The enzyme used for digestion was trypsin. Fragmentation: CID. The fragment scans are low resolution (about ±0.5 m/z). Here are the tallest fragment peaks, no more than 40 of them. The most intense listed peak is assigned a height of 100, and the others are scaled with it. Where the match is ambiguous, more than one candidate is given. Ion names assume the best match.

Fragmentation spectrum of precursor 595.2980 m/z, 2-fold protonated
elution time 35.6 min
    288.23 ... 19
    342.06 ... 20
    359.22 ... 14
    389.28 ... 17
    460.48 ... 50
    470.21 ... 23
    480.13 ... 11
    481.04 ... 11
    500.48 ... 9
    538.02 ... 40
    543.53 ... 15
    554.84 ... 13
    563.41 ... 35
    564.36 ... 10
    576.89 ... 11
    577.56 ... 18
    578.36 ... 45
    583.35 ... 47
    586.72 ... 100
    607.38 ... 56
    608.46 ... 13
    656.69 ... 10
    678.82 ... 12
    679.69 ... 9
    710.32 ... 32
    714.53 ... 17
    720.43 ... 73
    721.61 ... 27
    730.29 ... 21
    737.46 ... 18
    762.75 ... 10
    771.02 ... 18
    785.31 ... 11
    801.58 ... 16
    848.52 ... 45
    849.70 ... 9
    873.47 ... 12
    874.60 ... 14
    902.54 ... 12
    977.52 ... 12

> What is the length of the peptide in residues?
It contains 10 residues.

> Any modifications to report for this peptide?
Yes, report oxidation on M6.

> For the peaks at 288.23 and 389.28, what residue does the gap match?
Spacing 101.05 -> threonine (T), residue mass 101.05.

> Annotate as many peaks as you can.
288.23: y2 | 389.28: y3 | 460.48: y4 | 607.38: y5 | 720.43: y6 | 848.52: y7 | 977.52: y8 | 538.02: y9^2 | 342.06: b3 | 470.21: b4 | 583.35: b5 | 730.29: b6 | 902.54: b8 | 586.72: prec-H2O^2 | 608.46: y5 13C | 721.61: y6 13C | 849.70: y7 13C

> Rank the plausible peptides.
DPEQLM(ox)ATLR - 99%

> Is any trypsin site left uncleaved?
Missed sites: 0.

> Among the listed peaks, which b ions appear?
b3, b4, b5, b6 and b8.